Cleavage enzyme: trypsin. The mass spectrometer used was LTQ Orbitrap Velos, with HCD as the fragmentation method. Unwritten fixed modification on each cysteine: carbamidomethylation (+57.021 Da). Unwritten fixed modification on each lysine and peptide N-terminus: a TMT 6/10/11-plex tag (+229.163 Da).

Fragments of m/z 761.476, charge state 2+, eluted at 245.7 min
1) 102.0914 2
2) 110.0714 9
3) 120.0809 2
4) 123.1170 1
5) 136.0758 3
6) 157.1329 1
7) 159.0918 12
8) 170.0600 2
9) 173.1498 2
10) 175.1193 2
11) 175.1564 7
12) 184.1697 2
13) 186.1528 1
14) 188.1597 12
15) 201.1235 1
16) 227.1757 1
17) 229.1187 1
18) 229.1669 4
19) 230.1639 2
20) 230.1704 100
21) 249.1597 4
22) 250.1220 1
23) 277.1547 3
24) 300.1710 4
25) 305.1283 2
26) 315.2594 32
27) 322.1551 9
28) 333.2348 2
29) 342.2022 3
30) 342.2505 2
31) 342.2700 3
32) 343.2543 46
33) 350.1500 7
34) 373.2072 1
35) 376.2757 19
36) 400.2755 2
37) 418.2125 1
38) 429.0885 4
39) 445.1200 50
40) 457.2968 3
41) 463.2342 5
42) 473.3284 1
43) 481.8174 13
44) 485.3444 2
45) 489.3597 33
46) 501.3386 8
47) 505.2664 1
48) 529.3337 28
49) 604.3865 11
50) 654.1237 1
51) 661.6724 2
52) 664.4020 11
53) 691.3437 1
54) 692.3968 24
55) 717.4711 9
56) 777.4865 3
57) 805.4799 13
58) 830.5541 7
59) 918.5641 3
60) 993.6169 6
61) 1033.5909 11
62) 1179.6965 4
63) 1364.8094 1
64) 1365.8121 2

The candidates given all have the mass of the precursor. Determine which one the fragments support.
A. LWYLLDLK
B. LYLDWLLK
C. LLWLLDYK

A = LWYLLDLK.

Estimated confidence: 99%
Peak assignments: 136.0758 -> immonium Y, 159.0918 -> immonium W, 201.1235 -> internal LD-CO, 227.1757 -> internal LL, 229.1187 -> internal LD, 230.1704 -> intact tag, 249.1597 -> internal YL-CO, 277.1547 -> internal YL, 315.2594 -> a(1), 322.1551 -> internal WY-CO, 342.2022 -> internal LLD, 343.2543 -> b(1), 350.1500 -> internal WY, 376.2757 -> y(1), 463.2342 -> internal WYL, 489.3597 -> y(2), 501.3386 -> a(2), 505.2664 -> internal YLLD, 529.3337 -> b(2), 604.3865 -> y(3), 664.4020 -> a(3), 692.3968 -> b(3), 717.4711 -> y(4), 777.4865 -> a(4), 805.4799 -> b(4), 830.5541 -> y(5), 918.5641 -> b(5), 993.6169 -> y(6), 1033.5909 -> b(6), 1179.6965 -> y(7)